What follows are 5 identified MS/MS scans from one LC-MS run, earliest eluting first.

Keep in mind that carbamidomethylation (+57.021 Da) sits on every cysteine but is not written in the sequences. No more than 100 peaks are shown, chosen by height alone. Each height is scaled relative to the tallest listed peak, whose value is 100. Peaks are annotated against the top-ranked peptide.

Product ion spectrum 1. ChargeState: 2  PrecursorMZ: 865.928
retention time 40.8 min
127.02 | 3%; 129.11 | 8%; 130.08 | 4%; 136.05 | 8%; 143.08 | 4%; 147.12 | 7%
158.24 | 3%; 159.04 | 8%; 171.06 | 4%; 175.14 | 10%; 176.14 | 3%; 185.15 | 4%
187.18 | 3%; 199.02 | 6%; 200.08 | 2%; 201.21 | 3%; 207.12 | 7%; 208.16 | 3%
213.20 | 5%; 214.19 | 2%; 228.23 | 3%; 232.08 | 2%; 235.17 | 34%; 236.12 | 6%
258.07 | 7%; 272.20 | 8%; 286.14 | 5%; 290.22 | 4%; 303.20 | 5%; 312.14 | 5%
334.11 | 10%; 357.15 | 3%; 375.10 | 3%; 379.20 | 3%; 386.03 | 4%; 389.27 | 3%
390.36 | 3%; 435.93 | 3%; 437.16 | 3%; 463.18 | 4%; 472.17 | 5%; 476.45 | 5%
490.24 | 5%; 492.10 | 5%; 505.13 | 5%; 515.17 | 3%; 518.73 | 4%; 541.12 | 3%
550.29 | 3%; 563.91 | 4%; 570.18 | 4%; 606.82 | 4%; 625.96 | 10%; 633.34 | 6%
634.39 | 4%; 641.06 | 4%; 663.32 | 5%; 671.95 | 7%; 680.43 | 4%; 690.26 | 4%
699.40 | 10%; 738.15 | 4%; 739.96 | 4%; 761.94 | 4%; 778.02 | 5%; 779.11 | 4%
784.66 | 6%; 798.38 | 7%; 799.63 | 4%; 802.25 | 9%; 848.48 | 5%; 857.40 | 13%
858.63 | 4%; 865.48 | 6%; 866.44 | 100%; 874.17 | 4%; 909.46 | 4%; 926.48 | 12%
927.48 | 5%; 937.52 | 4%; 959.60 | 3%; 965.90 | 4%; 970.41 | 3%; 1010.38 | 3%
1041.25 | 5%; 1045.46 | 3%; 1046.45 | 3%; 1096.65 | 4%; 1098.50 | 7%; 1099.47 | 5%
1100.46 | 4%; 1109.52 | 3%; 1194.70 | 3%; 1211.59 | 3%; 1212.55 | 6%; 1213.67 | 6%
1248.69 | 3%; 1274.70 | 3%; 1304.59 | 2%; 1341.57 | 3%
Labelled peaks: 147.12 is y1 +K, 389.27 is y3 +IE, 926.48 is y7, 1098.50 is y9 +GD, 1211.59 is y10 +L, 699.40 is y11++ +W, 235.17 is b2 +YA, 334.11 is b3 +V, 129.11 is y1-H2O, 909.46 is y7-NH3, 1194.70 is y10-NH3, 207.12 is a2, 857.40 is prec-H2O++, 159.04 is immonium W, 927.48 is y7 isotope, 1099.47 is y9 isotope
Top candidate: YAVWLGDHRDEIEK - almost certain, 99%
Modifications: none | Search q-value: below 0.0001 | Source protein: Aldehyde dehydrogenase (MSMEG_0889, A0QQV4) | Order not fixed by the main ion series: Y1-A2, G6-D7, H8-E11, I12-E13

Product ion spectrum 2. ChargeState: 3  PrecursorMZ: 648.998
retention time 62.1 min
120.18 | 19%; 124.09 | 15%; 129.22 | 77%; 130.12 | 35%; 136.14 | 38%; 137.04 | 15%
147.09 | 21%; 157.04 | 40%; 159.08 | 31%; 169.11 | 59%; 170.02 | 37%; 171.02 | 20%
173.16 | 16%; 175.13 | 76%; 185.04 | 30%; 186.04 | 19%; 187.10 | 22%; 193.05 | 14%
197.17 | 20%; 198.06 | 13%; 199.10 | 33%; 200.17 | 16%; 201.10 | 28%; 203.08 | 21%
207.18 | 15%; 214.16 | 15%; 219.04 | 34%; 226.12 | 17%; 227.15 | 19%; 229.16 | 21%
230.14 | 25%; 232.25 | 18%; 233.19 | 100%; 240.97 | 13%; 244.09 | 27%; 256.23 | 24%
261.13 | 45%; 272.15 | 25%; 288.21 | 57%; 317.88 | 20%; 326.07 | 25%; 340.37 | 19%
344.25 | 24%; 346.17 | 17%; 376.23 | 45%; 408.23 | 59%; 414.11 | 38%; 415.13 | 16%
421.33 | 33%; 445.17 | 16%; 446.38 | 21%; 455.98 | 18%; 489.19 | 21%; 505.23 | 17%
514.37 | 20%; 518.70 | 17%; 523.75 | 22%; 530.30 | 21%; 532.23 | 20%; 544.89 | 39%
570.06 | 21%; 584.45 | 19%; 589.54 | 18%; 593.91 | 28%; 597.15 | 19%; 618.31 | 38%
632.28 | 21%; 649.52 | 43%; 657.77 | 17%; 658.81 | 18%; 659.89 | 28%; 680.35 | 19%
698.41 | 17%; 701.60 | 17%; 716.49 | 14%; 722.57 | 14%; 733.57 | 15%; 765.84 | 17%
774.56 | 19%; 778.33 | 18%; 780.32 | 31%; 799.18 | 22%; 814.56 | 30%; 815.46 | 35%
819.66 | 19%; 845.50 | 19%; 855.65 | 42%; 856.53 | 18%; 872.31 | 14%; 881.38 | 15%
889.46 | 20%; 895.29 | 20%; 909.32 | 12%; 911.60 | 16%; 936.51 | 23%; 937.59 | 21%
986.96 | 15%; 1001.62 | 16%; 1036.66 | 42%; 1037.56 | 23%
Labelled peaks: 175.13 is y1 +R, 288.21 is y2 +L, 680.35 is y12++, 780.32 is y14++ +AQ, 845.50 is y15++ +M, 185.04 is b2 +LA, 256.23 is b3 +A, 814.56 is b8, 157.04 is a2 or y1-H2O
Top candidate: LAAMAQDLAERDSGIDLR - highly likely, 90%
Modifications: none | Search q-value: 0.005 | Order not fixed by the main ion series: L1-A2, A5-Q6, D7-L8, A9-D16

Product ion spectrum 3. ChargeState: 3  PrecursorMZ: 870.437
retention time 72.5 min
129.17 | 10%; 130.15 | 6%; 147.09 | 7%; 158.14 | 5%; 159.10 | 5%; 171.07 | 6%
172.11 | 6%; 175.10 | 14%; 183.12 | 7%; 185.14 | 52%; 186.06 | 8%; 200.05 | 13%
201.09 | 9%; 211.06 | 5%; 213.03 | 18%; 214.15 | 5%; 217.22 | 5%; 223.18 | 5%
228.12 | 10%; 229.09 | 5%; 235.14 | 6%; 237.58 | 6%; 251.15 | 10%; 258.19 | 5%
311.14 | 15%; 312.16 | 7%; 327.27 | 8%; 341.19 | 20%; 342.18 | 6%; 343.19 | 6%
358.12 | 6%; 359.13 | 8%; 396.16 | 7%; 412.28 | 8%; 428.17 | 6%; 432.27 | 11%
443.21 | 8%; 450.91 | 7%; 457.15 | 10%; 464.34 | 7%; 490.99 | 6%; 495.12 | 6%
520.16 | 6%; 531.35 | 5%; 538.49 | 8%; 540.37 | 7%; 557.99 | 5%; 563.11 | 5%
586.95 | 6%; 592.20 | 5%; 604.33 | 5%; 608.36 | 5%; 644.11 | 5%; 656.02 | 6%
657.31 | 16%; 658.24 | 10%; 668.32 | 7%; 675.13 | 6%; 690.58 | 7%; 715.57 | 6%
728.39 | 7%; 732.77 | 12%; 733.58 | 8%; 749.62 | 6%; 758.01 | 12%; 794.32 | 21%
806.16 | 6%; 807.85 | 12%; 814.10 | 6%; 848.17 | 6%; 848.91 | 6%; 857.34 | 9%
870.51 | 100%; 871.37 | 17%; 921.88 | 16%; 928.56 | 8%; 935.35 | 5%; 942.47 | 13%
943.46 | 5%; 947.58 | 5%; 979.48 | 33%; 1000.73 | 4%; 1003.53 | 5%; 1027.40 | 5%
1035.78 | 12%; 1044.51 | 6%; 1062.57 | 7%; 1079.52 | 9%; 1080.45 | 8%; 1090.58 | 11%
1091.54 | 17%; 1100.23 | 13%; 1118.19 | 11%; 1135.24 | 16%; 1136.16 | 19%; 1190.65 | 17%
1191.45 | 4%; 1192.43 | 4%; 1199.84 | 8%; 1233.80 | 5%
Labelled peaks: 147.09 is y1 +K, 520.16 is y4 +DEE, 657.31 is y5 +H, 942.47 is y8 +GLD, 1079.52 is y9 +H, 1192.43 is y10 +I, 758.01 is y13++ +HNA, 921.88 is y16++ +EVV, 1035.78 is y18++ +ID, 1135.24 is y20++ +AQ, 213.03 is b2 +IV, 341.19 is b3 +Q, 412.28 is b4 +A, 258.19 is y2-H2O, 185.14 is a2, 943.46 is y8 isotope
Top candidate: IVQAQIDEVVHNAIHGLDHDEEK - almost certain, 99%
Modifications: none | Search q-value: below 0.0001 | Source protein: Trigger factor (tig, A0R199) | Order not fixed by the main ion series: I1-V2, I6-D7, E8-V10, H11-A13, G16-D18, D20-E22

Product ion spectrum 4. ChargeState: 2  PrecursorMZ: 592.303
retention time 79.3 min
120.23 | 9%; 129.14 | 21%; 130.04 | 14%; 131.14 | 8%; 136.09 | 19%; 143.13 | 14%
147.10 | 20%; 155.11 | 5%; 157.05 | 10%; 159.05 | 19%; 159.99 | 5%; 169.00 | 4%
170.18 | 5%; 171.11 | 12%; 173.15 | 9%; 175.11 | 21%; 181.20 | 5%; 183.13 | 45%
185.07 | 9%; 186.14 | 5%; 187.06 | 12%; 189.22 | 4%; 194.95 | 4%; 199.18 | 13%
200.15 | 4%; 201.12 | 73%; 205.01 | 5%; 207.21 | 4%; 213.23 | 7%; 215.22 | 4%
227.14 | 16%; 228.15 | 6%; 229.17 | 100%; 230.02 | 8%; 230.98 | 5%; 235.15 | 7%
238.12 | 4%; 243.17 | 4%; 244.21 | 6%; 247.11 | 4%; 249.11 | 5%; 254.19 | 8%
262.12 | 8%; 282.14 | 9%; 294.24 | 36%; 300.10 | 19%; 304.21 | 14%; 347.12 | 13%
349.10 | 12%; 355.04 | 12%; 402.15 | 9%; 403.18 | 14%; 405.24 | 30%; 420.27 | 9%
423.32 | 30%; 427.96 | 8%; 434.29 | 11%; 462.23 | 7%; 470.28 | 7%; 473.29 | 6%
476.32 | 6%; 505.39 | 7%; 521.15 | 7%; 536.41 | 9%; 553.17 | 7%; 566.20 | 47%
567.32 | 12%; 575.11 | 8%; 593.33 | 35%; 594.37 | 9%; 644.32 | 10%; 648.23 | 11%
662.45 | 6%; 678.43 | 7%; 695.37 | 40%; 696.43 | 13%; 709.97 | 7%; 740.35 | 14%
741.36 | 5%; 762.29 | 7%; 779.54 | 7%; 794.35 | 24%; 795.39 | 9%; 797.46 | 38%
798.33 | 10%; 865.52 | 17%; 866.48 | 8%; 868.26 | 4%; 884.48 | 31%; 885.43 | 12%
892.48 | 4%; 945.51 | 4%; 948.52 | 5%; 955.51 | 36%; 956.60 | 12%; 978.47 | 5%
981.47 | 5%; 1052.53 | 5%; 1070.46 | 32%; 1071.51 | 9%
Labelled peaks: 147.10 is y1 +K, 294.24 is y2 +F, 423.32 is y3 +E, 536.41 is y4 +I, 740.35 is y6 +FG, 797.46 is y7 +G, 884.48 is y8 +S, 955.51 is y9 +A, 1070.46 is y10 +D, 229.17 is b2 +LD, 300.10 is b3 +A, 648.23 is b7, 129.14 is y1-H2O, 405.24 is y3-H2O, 1052.53 is y10-H2O, 282.14 is b3-H2O, 201.12 is a2, 120.23 is immonium F, 741.36 is y6 isotope, 798.33 is y7 isotope, 885.43 is y8 isotope, 956.60 is y9 isotope, 1071.51 is y10 isotope
Top candidate: LDASGFGIEFK - almost certain, 99%
Modifications: none | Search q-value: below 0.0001 | Source protein: 1-aminocyclopropane-1-carboxylate deaminase (MSMEG_6740, A0R710) | Order not fixed by the main ion series: F6-G7

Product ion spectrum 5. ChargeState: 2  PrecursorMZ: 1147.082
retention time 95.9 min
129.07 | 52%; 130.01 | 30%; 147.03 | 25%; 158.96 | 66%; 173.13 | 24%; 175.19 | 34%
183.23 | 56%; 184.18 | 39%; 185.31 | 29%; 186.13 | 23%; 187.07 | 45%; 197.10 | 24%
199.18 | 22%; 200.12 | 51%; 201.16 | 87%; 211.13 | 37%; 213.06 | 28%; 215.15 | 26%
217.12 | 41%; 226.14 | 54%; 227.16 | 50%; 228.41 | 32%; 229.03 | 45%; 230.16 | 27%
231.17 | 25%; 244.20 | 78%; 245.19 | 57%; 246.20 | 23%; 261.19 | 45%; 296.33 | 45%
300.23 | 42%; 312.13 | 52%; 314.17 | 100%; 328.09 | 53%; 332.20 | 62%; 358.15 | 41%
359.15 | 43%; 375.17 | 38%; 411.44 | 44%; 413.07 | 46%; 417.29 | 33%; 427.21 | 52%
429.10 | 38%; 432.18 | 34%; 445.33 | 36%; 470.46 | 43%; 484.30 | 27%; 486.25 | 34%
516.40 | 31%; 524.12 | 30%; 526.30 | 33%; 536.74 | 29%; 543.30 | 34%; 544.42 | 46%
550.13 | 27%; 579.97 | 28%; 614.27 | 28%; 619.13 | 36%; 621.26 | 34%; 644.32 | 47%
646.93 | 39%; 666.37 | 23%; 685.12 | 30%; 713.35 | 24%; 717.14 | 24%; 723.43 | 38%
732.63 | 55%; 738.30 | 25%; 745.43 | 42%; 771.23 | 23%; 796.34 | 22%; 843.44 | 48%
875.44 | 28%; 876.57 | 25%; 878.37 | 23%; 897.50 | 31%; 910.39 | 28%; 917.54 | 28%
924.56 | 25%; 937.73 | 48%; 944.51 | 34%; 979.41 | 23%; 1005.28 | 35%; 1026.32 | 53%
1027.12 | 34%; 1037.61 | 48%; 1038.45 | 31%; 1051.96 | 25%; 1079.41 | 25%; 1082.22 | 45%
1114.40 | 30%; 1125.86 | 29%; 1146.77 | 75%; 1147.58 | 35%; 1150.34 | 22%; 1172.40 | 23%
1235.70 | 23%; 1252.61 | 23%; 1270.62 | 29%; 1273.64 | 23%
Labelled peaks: 147.03 is y1 +K, 244.20 is y2 +P, 516.40 is y6, 644.32 is y8 +GA, 745.43 is y9 +T, 1037.61 is y11 +YE, 875.44 is y19++, 332.20 is b3 +MLS, 445.33 is b4 +I, 544.42 is b5 +V, 314.17 is b3-H2O, 526.30 is b5-H2O, 217.12 is a2, 1038.45 is y11 isotope
Top candidate: MLSIVPLM[+15.9949]AGGGLYETGAGGSAPK - highly likely, 90%
Modifications: oxidation on M8 | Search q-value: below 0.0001 | Source protein: Isocitrate dehydrogenase [NADP] (MSMEG_1654, A0QSZ3) | Order not fixed by the main ion series: M1-S3, P6-L13, Y14-E15, G17-A18, G19-A22

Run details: Origin (species): Mycolicibacterium smegmatis. Digested with trypsin. Analysis was carried out on Orbitrap Fusion. Fragment tolerance: 0.5 m/z.